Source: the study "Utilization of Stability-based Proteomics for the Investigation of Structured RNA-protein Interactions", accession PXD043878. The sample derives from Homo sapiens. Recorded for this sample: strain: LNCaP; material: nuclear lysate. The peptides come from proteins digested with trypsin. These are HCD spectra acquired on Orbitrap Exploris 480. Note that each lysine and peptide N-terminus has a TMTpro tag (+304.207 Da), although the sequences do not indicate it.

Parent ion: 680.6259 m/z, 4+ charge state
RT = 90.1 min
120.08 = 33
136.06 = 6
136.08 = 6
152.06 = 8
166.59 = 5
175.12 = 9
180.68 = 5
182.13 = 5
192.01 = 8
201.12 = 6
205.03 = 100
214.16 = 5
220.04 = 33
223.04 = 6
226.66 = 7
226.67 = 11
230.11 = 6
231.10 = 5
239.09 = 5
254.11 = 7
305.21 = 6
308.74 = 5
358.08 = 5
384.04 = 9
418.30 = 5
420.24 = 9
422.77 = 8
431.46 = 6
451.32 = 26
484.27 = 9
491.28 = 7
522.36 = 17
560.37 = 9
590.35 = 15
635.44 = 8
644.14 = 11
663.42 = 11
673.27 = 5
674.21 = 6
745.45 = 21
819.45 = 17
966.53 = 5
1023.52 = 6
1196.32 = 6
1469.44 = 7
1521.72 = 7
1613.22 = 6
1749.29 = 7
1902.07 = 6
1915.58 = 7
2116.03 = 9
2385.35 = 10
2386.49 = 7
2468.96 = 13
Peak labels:
* 120.08 = imm F
* 451.32 = y1+
* 522.36 = y2+
* 819.45 = b5+
* 590.35 = b3+
* 420.24 = b1+
* 635.44 = y3+
* 491.28 = b2+
* 230.11 = int(ASA)
* 305.21 = cleaved tag
* 966.53 = b6+
First choice: N(deam)AVTQFVSSMSASADVLALAK - probable, 90%
Modifications: deamidation on N1
Molecular formula: C107[13C]14H201N25[15N]4O38S
Calculated mass: 2718.4759 Da
Precursor mass error: -0.5 ppm
Matched intensity: 25%
Bond coverage: 8 of 20
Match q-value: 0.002
Precursor neutral mass: 2718.474 Da
Order not shown by the fragments: T4-Q5, V7-A18